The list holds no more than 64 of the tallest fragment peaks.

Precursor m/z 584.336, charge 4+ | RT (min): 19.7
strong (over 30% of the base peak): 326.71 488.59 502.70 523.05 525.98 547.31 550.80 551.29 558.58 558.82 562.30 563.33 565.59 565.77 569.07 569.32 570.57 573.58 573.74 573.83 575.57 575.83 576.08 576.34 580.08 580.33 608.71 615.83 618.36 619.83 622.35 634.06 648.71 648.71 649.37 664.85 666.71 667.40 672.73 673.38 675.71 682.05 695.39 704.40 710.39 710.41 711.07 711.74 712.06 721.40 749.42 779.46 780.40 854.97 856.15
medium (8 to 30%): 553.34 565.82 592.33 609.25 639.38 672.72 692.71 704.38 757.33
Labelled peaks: y10(2+) 550.80; y12(2+) +VE 664.85; y13(2+) +L 721.40; y16(2+) +LGP 854.97; y17(3+) +R 622.35; b10(2+) 553.34; b13(2+) +EQG 710.41; b14(3+) +R 525.98; b7-NH3 779.46; b12-NH3(2+) 673.38; precursor-NH3(4+) 580.08; precursor-NH3(4+) iso1 580.33
Putative IDs:
1) AIRERLGPLVEQGRQRTANLG: probable
Modified residues: none
Monoisotopic mass: 2333.3040 Da
Share of listed intensity explained: 22%
Bonds covered: 8 of 20
From protein: Apolipoprotein E (Apoe, P08226)

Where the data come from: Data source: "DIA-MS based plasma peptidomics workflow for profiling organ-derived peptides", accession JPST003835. The biological source of the sample is Mus musculus. The workflow contained no protease digestion step. Data acquired on timsTOF HT.